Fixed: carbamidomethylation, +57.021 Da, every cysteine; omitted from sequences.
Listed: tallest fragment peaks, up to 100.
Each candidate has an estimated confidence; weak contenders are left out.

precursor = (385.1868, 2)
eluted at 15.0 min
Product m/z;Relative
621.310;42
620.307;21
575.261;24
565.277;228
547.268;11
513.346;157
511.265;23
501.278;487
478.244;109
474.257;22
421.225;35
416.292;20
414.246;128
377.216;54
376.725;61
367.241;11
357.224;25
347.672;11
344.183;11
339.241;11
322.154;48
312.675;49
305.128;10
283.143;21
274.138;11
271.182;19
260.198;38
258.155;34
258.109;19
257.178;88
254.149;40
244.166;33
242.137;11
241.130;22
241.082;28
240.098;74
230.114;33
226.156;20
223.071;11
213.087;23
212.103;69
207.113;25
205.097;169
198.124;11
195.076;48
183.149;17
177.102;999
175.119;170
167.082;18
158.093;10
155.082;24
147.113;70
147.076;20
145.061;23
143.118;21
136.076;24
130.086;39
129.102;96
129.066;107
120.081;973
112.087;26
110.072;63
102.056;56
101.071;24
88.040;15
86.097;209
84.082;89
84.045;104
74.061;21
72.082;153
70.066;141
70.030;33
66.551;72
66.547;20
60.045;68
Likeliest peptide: GFSGVM[Oxidation]R (99%)
Calculated monoisotopic mass: 768.3589 Da
Intensity explained: 61%
Cleavages seen: 5 of 6
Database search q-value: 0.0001
Protein: Large ribosomal subunit protein uL3 (rplC, Q1D706)
Location: 119-125
Precursor neutral mass: 768.359 Da
Peaks accounted for: 60.045 -> immonium S, 72.082 -> immonium V, 112.087 -> immonium R-NH3, 120.081 -> immonium F, 145.061 -> int. SG, 158.093 -> y1-NH3, 175.119 -> y1, 177.102 -> a2, 205.097 -> b2, 258.155 -> y2-CH4SO, 274.138 -> y5-H2O²⁺, 283.143 -> y5²⁺, 305.128 -> y2-NH3, 322.154 -> y2, 347.672 -> y6-H2O²⁺, 357.224 -> y3-CH4SO, 414.246 -> y4-CH4SO, 421.225 -> y3, 478.244 -> y4, 501.278 -> y5-CH4SO, 547.268 -> y5-H2O, 565.277 -> y5

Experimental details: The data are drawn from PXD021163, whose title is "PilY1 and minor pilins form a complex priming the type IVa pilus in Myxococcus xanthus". The analysed material came from Myxococcus xanthus DK 1622. The proteins had been digested by trypsin. Data acquired on Q Exactive.